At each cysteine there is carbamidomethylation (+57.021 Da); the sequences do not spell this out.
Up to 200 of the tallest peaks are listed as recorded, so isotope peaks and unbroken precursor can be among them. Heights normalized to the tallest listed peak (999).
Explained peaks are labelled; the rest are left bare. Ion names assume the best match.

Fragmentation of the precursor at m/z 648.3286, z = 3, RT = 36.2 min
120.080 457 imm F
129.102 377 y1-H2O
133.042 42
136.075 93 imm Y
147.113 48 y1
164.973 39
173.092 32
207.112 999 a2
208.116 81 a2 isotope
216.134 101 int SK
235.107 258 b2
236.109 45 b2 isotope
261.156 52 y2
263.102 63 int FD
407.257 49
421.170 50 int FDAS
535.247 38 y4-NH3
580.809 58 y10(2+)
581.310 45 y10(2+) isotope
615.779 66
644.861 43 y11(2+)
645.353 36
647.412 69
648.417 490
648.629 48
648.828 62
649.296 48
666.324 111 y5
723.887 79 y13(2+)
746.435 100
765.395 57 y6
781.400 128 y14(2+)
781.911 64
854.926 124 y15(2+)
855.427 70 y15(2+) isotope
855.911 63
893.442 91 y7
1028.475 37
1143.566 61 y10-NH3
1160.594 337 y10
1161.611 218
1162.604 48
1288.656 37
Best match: SFFDASKPAVQVNQYNK - 99%
Modified residues: none | Calculated mass: 1941.9585 Da | Share of listed intensity explained: 71% | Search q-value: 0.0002 | Protein's organism: Caenorhabditis elegans

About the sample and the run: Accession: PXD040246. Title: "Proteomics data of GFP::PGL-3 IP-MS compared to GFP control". Species sampled: Caenorhabditis elegans. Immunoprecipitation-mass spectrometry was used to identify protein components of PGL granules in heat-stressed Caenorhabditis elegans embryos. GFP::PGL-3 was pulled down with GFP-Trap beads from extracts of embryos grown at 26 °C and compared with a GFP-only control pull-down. The digestion used trypsin. Fragment spectra were generated by HCD and measured on Orbitrap Exploris 480.